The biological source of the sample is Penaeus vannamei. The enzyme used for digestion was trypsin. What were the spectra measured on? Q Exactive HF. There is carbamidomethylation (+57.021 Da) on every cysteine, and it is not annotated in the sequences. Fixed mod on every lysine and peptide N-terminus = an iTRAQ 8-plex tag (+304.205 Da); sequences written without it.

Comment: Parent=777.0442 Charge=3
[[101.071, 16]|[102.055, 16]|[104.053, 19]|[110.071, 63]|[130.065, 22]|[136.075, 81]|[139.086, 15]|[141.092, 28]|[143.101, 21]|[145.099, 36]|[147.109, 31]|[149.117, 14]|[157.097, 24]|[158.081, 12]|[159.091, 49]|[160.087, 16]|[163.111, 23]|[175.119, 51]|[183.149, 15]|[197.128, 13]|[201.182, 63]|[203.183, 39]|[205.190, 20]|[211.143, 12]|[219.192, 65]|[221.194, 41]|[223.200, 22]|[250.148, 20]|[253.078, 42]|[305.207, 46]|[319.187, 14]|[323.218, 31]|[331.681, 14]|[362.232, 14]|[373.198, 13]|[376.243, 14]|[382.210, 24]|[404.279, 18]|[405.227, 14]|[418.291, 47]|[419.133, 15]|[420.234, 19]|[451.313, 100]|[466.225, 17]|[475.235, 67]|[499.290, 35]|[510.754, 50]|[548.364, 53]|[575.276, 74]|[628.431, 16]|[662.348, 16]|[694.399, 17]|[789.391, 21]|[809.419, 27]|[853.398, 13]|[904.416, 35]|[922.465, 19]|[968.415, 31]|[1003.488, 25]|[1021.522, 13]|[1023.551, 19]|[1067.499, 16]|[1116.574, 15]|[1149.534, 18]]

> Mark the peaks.
175.119 = y1 +R; 405.227 = y3 +VM; 853.398 = y7; 968.415 = y8 +D; 1067.499 = y9 +V; 362.232 = b1 +G; 499.290 = b2 +H; 250.148 = b2^2+; 662.348 = b3 +Y; 331.681 = b3^2+; 382.210 = b4^2+ +T; 475.235 = b6^2+ +EG; 510.754 = b7^2+ +A; 1149.534 = b8 +E; 575.276 = b8^2+; 789.391 = y7-64; 904.416 = y8-64; 1116.574 = y10-64; 373.198 = b4-18^2+; 466.225 = b6-18^2+; 1003.488 = b16-18^2+; 102.055 = imm(E); 104.053 = imm(M); 110.071 = imm(H); 136.075 = imm(Y)

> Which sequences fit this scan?
GHYTEGAELVDSVM[+15.9949]DVMR
Confidence in the match: high, 95%
Other possibilities: GHYTEGAELVDSVMDVM[+15.9949]R (very low, 5%)
Same sequence; the site is what is uncertain.

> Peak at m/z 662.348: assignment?
The ion at m/z 662.348 is b3, corresponding to the first 3 residues (GHY), charge 1+.

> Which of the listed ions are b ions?
b1, b2, b3, b4, b6, b7 and b8.